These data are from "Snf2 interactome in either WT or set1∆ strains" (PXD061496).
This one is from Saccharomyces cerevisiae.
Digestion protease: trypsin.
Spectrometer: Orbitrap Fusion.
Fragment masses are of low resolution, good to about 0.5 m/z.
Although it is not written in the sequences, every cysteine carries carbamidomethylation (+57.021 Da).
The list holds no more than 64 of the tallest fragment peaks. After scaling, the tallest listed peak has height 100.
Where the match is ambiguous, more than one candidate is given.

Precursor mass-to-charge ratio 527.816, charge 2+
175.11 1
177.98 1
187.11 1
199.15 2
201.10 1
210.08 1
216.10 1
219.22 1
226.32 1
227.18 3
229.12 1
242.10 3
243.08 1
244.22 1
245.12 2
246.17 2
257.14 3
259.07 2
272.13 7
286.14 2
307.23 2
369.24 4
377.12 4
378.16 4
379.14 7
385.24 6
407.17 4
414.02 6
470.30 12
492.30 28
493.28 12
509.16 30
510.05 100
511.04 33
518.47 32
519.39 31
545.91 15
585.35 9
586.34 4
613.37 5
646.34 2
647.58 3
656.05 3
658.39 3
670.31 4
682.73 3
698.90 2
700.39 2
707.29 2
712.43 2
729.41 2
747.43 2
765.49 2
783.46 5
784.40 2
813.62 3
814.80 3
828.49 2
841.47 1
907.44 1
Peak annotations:
mz,ion
518.47,p-H2O 2+
470.30,b4
585.35,y5
385.24,y3
586.34,y5 M+1
670.31,b6
242.10,b2
175.11,y1
Best match: LKN[Deamidated]LEAPLR [55%]; another sequence or form [45%]
Precursor neutral mass: 1053.617 Da